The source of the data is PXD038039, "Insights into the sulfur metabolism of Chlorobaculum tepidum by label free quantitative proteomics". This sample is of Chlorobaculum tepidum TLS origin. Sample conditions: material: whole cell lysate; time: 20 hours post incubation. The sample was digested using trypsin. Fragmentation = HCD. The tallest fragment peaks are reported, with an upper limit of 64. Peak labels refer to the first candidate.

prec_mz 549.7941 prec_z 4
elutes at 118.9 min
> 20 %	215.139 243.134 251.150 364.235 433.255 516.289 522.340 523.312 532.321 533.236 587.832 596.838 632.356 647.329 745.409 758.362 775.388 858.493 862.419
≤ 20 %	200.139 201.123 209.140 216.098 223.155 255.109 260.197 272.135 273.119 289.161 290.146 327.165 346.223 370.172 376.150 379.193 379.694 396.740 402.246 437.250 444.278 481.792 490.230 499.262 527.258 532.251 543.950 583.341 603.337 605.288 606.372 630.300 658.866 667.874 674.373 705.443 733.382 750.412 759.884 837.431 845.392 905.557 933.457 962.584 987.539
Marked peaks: 289.161 is y2+, 402.246 is y3+, 516.289 is y4+, 647.329 is y5+, 775.388 is y6+, 862.419 is y7+, 933.457 is y8+, 200.139 is b2+, 606.372 is b6+, 705.443 is b7+, 396.740 is b8++, 905.557 is b9+, 962.584 is b10+, 481.792 is b10++, 532.321 is b11++, 596.838 is b12++, 632.356 is b13++, 667.874 is b14++, 272.135 is y2-NH3+, 499.262 is y4-NH3+, 630.300 is y5-NH3+, 758.362 is y6-NH3+, 845.392 is y7-NH3+, 444.278 is b9-H2O++, 523.312 is b11-H2O++, 587.832 is b12-H2O++, 658.866 is b14-H2O++, 201.123 is SL internal, 216.098 is SQ internal, 437.250 is HVSL internal
Assignment: KAGLVHVSLGTEAASQMNLNR (99%)
Modified residues: none; Elemental formula: C92H158N30O30S; Theoretical neutral mass: 2195.1481 Da; Mass error: -0.4 ppm; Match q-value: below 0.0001; Protein's organism: Chlorobaculum tepidum; Observed mass: 2195.147 Da; Residues the ladder does not order: K1-A2, G3-H6, N20-R21